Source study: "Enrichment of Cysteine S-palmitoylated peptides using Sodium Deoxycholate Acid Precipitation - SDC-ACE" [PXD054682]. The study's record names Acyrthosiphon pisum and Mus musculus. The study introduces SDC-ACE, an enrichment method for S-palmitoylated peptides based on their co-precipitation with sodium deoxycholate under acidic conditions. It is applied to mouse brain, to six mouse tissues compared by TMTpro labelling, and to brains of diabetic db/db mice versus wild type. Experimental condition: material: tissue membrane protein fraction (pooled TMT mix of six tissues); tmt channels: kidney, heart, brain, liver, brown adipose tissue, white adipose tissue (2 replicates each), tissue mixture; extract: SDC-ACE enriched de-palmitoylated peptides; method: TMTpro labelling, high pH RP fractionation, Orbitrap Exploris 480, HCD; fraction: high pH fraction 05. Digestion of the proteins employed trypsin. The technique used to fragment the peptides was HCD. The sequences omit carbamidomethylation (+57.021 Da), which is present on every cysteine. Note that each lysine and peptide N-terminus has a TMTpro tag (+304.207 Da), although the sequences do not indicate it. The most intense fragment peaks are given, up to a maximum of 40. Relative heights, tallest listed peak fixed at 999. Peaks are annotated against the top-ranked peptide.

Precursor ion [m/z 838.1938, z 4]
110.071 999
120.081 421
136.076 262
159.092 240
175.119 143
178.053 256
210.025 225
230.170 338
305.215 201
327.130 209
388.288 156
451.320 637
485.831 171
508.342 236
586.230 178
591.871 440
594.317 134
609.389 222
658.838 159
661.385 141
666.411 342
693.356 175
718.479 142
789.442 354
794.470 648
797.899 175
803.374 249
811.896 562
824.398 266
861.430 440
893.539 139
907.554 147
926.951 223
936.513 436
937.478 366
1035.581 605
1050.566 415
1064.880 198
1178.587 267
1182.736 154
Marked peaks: 451.320 = y(1) +K, 485.831 = y(3)^2 +SK, 1182.736 = y(5) +PD, 591.871 = y(5)^2, 811.896 = b(10)^2, 861.430 = b(11)^2 +V, 926.951 = b(12)^2 +M, 159.092 = imm(W), 305.215 = whole tag
Sequence: LEREEIMECQVMWEPDSKK (high)
Elemental formula: C127[13C]21H240N30[15N]6O44S3
Calculated mass: 3348.7338 Da
Precursor error: +3.7 ppm
Matched intensity: 25%
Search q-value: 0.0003
Protein's organism: Mus musculus
Stretches of unproven order: L1-Q10, W13-E14, P15-D16, S17-K18
Further peaks fit a co-eluting peptide: VCEMLLHECELQSQK (3+), giving 666.411 = y(3), 693.356 = b(3), 794.470 = y(4), 824.398 = b(4), 907.554 = y(5), 937.478 = b(5), 1050.566 = b(6)